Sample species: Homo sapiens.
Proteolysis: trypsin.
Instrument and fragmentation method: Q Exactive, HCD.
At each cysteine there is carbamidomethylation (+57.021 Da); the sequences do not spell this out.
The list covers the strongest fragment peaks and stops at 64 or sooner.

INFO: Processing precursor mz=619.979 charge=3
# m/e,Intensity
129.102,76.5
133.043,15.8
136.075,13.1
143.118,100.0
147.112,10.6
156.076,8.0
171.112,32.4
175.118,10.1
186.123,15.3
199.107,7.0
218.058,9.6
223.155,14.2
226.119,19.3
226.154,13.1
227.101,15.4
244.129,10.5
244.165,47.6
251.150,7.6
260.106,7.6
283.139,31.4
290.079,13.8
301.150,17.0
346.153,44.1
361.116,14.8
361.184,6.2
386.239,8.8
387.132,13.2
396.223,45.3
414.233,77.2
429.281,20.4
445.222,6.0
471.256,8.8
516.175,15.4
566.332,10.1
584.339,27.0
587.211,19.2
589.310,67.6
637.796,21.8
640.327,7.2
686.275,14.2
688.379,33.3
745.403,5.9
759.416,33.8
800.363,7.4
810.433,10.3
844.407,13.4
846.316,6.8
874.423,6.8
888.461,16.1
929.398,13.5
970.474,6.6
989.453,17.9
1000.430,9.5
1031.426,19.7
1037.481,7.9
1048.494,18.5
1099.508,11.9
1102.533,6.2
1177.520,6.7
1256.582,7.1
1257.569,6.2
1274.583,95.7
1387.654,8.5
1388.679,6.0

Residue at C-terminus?
That is lysine (K).

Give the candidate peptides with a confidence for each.
  AVGDKLPECEAVCGKPK (confident)

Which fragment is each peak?
129.102	y1-H2O
133.043	imm. C(cam)
143.118	a2
147.112	y1
171.112	b2
186.123	internal-GK
199.107	internal-PE-CO
218.058	internal-CG
226.154	y2-H2O
227.101	internal-PE
244.129	internal-DK
244.165	y2
260.106	internal-VC
290.079	internal-EC
301.150	internal-GDK
346.153	internal-CGK
361.116	internal-CEA
387.132	internal-PEC
414.233	internal-GDKL
429.281	y4
445.222	internal-VCGK
471.256	b5
516.175	internal-PECE
566.332	b6-H2O
584.339	b6
587.211	internal-PECEA
589.310	y5
637.796	y11 2+
686.275	internal-PECEAV
688.379	y6
759.416	y7
810.433	b8
844.407	y15 2+
888.461	y8
970.474	b9
1048.494	y9
1099.508	b10
1177.520	y10
1256.582	y11-H2O
1257.569	y11-NH3
1274.583	y11
1387.654	y12

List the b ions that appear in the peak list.
b2, b5, b6, b8, b9 and b10.